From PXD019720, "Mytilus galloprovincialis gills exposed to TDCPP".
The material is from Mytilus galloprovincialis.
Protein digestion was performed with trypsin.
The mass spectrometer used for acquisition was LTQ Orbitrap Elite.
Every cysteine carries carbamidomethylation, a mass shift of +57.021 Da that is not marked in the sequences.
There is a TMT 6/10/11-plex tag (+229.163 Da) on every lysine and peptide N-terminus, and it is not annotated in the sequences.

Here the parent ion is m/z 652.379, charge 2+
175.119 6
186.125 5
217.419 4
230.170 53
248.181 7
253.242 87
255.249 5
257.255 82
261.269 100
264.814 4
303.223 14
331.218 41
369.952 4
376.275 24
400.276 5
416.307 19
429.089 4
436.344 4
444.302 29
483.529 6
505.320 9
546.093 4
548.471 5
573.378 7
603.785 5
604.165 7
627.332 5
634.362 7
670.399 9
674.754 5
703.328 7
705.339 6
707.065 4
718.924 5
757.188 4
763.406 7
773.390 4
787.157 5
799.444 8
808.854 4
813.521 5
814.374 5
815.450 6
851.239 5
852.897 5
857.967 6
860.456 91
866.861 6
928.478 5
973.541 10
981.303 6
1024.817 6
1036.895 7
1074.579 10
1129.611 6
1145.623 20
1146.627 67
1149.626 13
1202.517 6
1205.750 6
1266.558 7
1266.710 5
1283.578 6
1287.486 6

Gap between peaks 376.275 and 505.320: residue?
The separation is 129.045, consistent with glutamate (E) at residue mass 129.043.

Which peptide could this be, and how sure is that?
TLPEEEK
Confidence in the match: secure

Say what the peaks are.
230.170 = cleaved tag, 303.223 = a1, 331.218 = b1, 376.275 = y1, 416.307 = a2, 444.302 = b2, 505.320 = y2, 634.362 = y3, 670.399 = b4, 763.406 = y4, 799.444 = b5, 860.456 = y5, 928.478 = b6, 973.541 = y6

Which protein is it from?
Nucleobindin (MGAL_10B026134, A0A8B6D388), residues 193 to 199; the same sequence is also encoded elsewhere (other genes: 1).

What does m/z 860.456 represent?
Peak at m/z 860.456, assigned y5: the last 5 residues (PEEEK), charge 1+.

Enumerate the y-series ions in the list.
y1, y2, y3, y4, y5 and y6.

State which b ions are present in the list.
b1, b2, b4, b5 and b6.